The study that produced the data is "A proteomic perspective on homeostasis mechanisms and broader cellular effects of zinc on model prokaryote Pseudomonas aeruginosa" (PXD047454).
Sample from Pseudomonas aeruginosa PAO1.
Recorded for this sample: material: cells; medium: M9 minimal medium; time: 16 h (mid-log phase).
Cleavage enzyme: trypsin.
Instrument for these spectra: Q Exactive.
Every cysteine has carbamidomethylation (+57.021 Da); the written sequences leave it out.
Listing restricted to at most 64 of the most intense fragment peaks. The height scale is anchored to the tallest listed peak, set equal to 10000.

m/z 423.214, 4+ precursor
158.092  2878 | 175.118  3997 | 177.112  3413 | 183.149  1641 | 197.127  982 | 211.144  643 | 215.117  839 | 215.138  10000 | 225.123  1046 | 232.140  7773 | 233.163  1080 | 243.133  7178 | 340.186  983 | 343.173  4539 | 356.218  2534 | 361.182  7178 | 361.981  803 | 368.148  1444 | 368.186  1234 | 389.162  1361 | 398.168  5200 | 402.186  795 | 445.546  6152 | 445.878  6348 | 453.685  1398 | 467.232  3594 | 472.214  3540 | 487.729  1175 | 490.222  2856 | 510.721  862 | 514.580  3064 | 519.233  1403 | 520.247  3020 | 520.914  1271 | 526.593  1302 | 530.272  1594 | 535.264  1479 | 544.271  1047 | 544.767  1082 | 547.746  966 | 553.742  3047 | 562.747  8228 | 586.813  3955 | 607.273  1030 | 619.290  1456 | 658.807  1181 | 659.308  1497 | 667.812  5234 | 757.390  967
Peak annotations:
y1-NH3	158.092
y1	175.118
internal-LP-CO	183.149
internal-LP	211.144
y2-NH3	215.117
a2	215.138
b2-H2O	225.123
y2	232.140
b2	243.133
internal-ELP	340.186
y3-H2O	343.173
b3	356.218
y3	361.182
y8-H2O²⁺	453.685
y4-H2O	472.214
y4	490.222
y9-NH3²⁺	510.721
y9²⁺	519.233
y10-H2O²⁺	553.742
y10²⁺	562.747
y11²⁺	619.290
y12-H2O²⁺	658.807
y12-NH3²⁺	659.308
y12²⁺	667.812
y7	757.390
Shortlist:
  IELPLSLEPGLEEGR + a calcium ion in place of two protons (+37.947 Da) (site open)	probable
Protein: Probable ATP-binding component of ABC transporter (PA3187, Q9HZ51) | Position in protein: 266-280 | Species: Pseudomonas aeruginosa | Observed mass: 1688.827 Da